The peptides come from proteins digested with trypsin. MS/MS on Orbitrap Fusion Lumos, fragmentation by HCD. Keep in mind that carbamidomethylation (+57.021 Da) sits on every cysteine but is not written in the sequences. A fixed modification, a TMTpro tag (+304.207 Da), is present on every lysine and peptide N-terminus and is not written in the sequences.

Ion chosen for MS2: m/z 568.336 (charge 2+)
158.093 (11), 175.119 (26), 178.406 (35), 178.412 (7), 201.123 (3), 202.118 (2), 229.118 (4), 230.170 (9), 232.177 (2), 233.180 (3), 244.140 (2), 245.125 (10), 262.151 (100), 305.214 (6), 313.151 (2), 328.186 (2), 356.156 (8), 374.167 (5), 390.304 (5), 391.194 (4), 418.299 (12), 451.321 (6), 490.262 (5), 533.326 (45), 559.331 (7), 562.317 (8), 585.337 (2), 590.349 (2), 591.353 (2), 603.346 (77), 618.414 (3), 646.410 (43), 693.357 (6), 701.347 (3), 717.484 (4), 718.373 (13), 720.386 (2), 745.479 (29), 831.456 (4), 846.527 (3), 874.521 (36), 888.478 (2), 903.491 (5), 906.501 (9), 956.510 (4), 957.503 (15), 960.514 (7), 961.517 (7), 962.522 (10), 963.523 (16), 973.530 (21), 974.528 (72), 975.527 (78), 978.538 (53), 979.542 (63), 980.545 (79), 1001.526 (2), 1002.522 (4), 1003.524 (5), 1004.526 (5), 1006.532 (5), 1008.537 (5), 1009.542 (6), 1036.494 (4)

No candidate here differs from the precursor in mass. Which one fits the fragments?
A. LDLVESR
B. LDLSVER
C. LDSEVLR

A; LDLVESR.

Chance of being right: 0.99
Assigned peaks: 175.119 -> y1 | 262.151 -> y2 | 391.194 -> y3 | 490.262 -> y4 | 603.346 -> y5 | 718.373 -> y6 | 418.299 -> b1 | 533.326 -> b2 | 646.410 -> b3 | 745.479 -> b4 | 874.521 -> b5 | 158.093 -> y1-NH3 | 244.140 -> y2-H2O | 245.125 -> y2-NH3 | 374.167 -> y3-NH3 | 585.337 -> y5-H2O | 701.347 -> y6-NH3 | 390.304 -> a1 | 618.414 -> a3 | 717.484 -> a4 | 846.527 -> a5 | 559.331 -> p-H2O++ | 201.123 -> DL-CO internal | 229.118 -> DL internal | 328.186 -> DLV internal | 305.214 -> tag ion